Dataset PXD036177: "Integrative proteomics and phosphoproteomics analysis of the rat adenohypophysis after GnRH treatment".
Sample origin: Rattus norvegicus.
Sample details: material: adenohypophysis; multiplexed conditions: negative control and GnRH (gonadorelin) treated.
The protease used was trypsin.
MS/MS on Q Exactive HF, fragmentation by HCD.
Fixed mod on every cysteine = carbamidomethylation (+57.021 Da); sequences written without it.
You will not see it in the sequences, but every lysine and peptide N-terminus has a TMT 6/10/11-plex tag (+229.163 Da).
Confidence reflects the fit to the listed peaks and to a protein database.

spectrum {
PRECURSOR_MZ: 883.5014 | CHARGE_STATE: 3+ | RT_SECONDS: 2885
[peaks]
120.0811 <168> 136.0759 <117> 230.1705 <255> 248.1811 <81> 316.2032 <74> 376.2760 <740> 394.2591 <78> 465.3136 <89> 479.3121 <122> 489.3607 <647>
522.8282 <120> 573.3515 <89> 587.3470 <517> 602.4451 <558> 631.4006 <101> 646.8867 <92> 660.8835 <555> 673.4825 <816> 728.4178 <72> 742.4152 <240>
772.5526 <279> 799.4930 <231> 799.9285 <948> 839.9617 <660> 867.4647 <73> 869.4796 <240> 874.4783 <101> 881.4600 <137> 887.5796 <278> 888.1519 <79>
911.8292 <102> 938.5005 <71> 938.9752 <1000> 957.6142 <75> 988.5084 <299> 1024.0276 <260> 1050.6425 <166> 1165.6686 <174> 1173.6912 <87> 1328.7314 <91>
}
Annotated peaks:
m/z 938.98: b12²⁺
m/z 799.93: b10²⁺
m/z 673.48: y4
m/z 376.28: y1
m/z 489.36: y2
m/z 602.45: y3
m/z 660.88: b8²⁺
m/z 587.35: b7²⁺
m/z 988.51: b13²⁺
m/z 772.55: y5
m/z 887.58: y6
m/z 1024.03: b14²⁺
m/z 230.17: cleaved tag
m/z 742.42: b9²⁺
m/z 1165.67: y8
m/z 120.08: imm F
m/z 1050.64: y7
m/z 881.46: b11²⁺
m/z 479.31: b5²⁺
m/z 522.83: b6²⁺
m/z 136.08: imm Y
m/z 1328.73: y9
m/z 1173.69: b7
m/z 394.26: b3²⁺
m/z 957.61: b5
Proposed sequence: KAEGISEFYDYDVALIK - almost certain, 99%
Modified residues: only the fixed ones; Theoretical neutral mass: 2647.4718 Da; Error: +4.0 ppm; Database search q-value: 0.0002; Observed mass: 2647.482 Da; Residues the ladder does not order: K1-E3, G4-I5